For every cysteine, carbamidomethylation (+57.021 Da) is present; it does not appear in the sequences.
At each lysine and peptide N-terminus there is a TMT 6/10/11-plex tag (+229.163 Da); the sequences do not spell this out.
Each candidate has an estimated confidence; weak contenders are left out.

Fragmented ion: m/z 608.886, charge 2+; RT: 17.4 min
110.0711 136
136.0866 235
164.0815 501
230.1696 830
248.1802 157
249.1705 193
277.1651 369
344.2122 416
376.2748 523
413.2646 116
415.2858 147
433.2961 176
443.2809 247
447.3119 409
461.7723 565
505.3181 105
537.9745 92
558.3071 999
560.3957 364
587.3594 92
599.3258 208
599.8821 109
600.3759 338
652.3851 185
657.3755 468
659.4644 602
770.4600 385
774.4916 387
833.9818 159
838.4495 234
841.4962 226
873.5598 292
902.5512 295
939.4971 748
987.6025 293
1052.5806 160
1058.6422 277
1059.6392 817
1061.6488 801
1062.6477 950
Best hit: NVDVIAK
Reliability: 99%
Molecular formula: C49[13C]8H99N11[15N]2O15 | Bond coverage: 6 of 6 | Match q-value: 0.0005 | Observed mass: 1215.757 Da | Order taken from the database: none
Identified fragments: {"230.1696": "intact tag", "344.2122": "b1", "376.2748": "y1", "415.2858": "a2", "443.2809": "b2", "447.3119": "y2", "558.3071": "b3", "560.3957": "y3", "599.8821": "p-18(2+)", "600.3759": "p-17(2+)", "657.3755": "b4", "659.4644": "y4", "770.4600": "b5", "774.4916": "y5", "841.4962": "b6", "873.5598": "y6"}

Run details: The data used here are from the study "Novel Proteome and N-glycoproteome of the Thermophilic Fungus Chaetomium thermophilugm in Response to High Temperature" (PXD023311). The sample analysed here came from Thermochaetoides thermophila. Sample conditions: strain: CGMCC 3.17990; material: mycelium; medium: CCM medium; time: 3 days growth; temperature: 30, 50 and 55 °C mixed in one TMT set; fraction: 5. Proteolysis: trypsin. MS/MS on Q Exactive Plus, fragmentation by HCD.